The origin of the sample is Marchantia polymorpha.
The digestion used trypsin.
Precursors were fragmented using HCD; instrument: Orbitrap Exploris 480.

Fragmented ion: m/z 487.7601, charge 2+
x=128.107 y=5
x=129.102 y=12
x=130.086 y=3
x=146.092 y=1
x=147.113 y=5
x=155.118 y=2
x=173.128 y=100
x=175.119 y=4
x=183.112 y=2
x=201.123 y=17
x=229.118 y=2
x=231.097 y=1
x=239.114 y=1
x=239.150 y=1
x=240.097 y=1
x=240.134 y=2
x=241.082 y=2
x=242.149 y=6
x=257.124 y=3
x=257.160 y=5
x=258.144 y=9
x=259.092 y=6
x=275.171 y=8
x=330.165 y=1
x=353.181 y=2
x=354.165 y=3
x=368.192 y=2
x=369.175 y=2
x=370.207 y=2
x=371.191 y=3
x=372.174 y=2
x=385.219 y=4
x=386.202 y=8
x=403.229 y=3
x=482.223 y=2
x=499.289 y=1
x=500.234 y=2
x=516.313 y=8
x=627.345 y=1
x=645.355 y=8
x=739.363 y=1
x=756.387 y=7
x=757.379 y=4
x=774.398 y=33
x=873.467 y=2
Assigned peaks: 147.113 is y1+, 275.171 is y2+, 403.229 is y3+, 516.313 is y4+, 645.355 is y5+, 774.398 is y6+, 873.467 is y7+, 201.123 is b2+, 330.165 is b3+, 129.102 is y1-H2O+, 130.086 is y1-NH3+, 257.160 is y2-H2O+, 258.144 is y2-NH3+, 385.219 is y3-H2O+, 386.202 is y3-NH3+, 499.289 is y4-NH3+, 627.345 is y5-H2O+, 756.387 is y6-H2O+, 183.112 is b2-H2O+, 173.128 is a2+, 229.118 is internal VE, 231.097 is internal EE-CO, 241.082 is internal EE-H2O, 242.149 is internal LQ, 257.124 is internal QQ, 259.092 is internal EE, 353.181 is internal ELQ-H2O, 354.165 is internal EEL-H2O, 370.207 is internal LQQ, 371.191 is internal ELQ, 372.174 is internal EEL, 500.234 is internal EELQ
Candidates:
#1 TVEELQQK	99%
Intensity explained: 91% | Backbone bonds with an ion: 7 of 7 | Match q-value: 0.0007 | Residues the ladder does not order: none